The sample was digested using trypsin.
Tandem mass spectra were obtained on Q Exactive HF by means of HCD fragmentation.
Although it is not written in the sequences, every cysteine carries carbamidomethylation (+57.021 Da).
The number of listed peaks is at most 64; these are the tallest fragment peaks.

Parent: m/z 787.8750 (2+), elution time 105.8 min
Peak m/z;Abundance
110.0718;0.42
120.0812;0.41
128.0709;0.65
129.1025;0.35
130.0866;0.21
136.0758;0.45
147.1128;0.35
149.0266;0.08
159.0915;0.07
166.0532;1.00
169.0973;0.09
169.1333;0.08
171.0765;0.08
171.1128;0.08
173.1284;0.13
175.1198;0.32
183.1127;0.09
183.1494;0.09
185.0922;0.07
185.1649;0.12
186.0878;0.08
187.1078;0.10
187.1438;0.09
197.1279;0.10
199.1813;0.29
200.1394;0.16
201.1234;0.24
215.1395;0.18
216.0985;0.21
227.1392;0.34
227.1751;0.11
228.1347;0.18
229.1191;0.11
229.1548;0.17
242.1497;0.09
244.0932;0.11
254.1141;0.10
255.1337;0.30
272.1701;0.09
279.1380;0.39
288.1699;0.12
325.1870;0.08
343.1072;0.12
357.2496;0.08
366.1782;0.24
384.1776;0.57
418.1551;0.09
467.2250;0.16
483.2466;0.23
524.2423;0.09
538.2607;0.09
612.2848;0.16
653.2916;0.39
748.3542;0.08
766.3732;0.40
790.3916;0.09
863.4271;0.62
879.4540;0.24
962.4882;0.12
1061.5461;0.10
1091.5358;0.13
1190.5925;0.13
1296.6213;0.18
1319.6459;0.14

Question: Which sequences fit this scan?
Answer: DIHTGEILSQSDLM[Oxidation] - 99%

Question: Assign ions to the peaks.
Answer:
110.0718: Imm-H
166.0532: y1
201.1234: a2
215.1395: y2-CH4SO
229.1191: b2
279.1380: y2
366.1782: b3
418.1551: int SQSD
467.2250: b4
524.2423: b5
653.2916: b6
748.3542: b7-H2O
766.3732: b7
879.4540: b8
1296.6213: b12

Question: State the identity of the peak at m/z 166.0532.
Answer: m/z 166.0532 is assigned as y1, that is, the last residue (M), charge 1+.

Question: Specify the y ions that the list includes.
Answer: y1 and y2.

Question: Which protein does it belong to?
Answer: VAB-10A protein (G5EEC3, Caenorhabditis elegans), residues 1631 to 1644; it is shared, with other genes numbering 1.